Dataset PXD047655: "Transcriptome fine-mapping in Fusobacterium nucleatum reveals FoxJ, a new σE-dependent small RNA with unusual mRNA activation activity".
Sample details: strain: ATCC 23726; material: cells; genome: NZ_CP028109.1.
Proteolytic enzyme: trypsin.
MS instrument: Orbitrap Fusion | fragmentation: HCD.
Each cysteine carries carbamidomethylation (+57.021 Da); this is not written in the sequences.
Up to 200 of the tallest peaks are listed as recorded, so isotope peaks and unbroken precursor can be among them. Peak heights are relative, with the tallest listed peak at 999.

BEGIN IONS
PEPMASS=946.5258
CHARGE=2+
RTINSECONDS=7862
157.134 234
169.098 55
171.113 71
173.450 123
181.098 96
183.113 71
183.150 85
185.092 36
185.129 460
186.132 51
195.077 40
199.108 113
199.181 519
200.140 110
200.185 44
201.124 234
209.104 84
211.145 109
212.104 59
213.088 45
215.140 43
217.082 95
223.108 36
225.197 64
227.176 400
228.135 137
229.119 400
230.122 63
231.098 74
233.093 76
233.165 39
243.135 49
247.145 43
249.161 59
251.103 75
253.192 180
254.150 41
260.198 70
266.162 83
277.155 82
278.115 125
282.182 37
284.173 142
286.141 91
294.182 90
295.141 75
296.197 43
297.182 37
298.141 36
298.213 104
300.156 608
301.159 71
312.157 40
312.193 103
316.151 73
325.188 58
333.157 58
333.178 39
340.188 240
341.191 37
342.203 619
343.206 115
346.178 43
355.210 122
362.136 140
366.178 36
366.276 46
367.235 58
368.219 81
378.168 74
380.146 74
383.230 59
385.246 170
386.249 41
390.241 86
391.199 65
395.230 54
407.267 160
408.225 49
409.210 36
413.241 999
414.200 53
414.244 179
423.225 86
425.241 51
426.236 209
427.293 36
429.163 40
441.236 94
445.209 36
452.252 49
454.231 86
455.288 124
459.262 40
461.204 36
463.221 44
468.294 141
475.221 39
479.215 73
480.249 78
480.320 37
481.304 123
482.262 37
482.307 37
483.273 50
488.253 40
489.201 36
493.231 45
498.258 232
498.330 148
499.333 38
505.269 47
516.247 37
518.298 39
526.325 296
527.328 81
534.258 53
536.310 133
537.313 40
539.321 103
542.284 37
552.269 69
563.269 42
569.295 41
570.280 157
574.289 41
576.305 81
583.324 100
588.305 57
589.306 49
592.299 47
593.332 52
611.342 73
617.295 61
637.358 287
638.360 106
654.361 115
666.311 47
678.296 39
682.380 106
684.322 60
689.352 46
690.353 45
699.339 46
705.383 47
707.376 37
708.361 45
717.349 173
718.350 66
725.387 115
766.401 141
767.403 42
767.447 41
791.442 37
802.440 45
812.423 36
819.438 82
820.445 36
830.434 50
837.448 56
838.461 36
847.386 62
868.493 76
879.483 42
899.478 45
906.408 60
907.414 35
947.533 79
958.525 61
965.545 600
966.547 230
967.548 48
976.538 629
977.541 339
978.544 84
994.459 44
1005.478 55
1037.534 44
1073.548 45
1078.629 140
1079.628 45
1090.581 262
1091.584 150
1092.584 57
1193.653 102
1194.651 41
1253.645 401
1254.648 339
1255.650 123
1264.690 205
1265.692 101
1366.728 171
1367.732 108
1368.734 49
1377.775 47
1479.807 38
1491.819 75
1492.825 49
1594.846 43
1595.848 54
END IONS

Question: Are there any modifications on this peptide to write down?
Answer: None to report.

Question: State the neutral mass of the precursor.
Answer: It comes to 1891.037 Da, via (m/z − 1.00728) × 2.

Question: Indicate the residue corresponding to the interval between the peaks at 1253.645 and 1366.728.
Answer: Gap 113.083: leucine or isoleucine (L/I), residue mass 113.084.

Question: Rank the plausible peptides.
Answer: IAIDLIYNPLETEFLK
Certainty: almost certain

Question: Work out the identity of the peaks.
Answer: a2 157.13, b2 185.13, b2 13C 186.13, y2 260.20, b3 298.21, internal AID 300.16, internal AID 13C 301.16, internal NPL 325.19, internal PLE 340.19, internal PLE 13C 341.19, internal IDL 342.20, internal IDL 13C 343.21, internal TEF 378.17, a4 385.25, a4 13C 386.25, y3-NH3 390.24, internal IYN 391.20, b4-H2O 395.23, y3 407.27, b4 413.24, b4 13C 414.24, internal PLET 441.24, internal NPLE 454.23, internal IDLI 455.29, internal IYNP 488.25, a5 498.33, a5 13C 499.33, internal DLIY 505.27, y4-H2O 518.30, b5 526.33, b5 13C 527.33, y4 536.31, y4 13C 537.31, internal PLETE 570.28, y5 637.36, y5 13C 638.36, internal PLETEF 717.35, internal PLETEF 13C 718.35, y6 766.40, y6 13C 767.40, y7 879.48, y8-H2O 958.53, y8 976.54, y8 13C 977.54, y8 13C2 978.54, y9-NH3 1073.55, y9 1090.58, y9 13C 1091.58, y9 13C2 1092.58, y10 1253.65, y10 13C 1254.65, y10 13C2 1255.65, y11 1366.73, y11 13C 1367.73, y11 13C2 1368.73, y12 1479.81, y13 1594.85, y13 13C 1595.85

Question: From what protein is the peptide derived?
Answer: Shikimate dehydrogenase (NADP(+)) (aroE, D5RE32), residues 195 to 210.

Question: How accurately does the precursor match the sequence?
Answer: With a calculated m/z of 946.5244, the error comes to +1.5 ppm.

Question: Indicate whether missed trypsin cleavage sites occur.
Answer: None were missed.

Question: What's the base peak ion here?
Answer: It is b4 at m/z 413.241: the first 4 residues (IAID), charge 1+.